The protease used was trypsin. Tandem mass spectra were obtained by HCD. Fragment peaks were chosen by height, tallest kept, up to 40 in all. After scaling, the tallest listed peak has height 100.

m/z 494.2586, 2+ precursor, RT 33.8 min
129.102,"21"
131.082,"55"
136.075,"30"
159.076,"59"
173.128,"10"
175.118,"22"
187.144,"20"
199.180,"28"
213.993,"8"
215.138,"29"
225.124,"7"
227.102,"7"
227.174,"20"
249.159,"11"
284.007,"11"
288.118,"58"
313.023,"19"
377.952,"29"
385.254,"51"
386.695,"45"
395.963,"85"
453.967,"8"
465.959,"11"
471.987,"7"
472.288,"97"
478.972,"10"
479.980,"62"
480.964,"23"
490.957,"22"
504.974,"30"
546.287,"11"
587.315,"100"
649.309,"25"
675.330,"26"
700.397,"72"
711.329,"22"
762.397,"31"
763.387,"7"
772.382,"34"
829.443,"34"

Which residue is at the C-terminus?
Arginine [R].

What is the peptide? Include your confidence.
SAELN(deam)SPLR - 99%

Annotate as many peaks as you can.
a2 at 131.082; b2 at 159.076; y1 at 175.118; b3 at 288.118; y3 at 385.254; y4 at 472.288; y5 at 587.315; y6 at 700.397; y7 at 829.443

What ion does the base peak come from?
m/z 587.315: y5, the last 5 residues (NSPLR), charge 1+.

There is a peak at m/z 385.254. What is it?
Peak m/z 385.254 -> y3: the last 3 residues (PLR), charge 1+.

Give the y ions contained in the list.
y1, y3, y4, y5, y6 and y7.

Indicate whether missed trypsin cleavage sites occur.
No missed sites.